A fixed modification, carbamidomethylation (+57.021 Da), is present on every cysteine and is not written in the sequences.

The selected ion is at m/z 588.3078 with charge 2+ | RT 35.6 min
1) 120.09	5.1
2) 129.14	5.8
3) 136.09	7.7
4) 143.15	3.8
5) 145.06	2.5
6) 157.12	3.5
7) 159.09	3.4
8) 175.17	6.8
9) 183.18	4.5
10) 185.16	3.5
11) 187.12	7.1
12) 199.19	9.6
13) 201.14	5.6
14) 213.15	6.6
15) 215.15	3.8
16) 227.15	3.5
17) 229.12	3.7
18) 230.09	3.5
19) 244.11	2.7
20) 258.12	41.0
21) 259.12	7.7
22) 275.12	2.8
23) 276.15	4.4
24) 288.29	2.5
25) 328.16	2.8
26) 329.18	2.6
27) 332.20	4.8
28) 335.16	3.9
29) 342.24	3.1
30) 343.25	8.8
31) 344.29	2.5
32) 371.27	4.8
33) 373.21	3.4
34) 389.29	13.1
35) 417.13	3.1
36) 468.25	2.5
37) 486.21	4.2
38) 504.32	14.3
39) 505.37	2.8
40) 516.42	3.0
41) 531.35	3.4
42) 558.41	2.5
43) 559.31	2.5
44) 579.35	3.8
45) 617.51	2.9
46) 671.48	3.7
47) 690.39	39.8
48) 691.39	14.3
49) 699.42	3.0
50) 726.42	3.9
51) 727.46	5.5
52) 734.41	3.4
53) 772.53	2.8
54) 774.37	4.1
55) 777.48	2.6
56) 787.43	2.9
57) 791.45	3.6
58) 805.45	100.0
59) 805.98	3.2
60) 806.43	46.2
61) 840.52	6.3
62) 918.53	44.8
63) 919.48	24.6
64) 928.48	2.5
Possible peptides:
1. SGLIDWDITR - 99%
Formula: C52H82N14O17
Monoisotopic mass: 1174.5982 Da
Precursor error: +2.4 ppm
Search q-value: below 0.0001
Precursor neutral mass: 1174.601 Da
Order taken from the database: S1-G2
Marked peaks:
- b2, 145.06
- y1-H2O, 157.12
- immonium W, 159.09
- y1, 175.17
- b3, 258.12
- y2, 276.15
- a4, 343.25
- y3, 389.29
- b5-H2O, 468.25
- y4, 504.32
- y4 M+1, 505.37
- y5, 690.39
- y5 M+1, 691.39
- y6, 805.45
- y7, 918.53
- y7 M+1, 919.48

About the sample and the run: The sample was taken from Nitrosopumilus maritimus SCM1. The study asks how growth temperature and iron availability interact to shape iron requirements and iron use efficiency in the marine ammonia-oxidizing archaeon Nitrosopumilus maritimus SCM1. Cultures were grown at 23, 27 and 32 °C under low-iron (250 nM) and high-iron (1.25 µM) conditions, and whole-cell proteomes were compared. Sample details: strain: SCM1; material: whole cells; medium: trace metal clean medium with 1 mM ammonia. Digestion of the proteins employed trypsin. Spectra from Orbitrap Fusion. The fragment scans are low resolution (about ±0.5 m/z).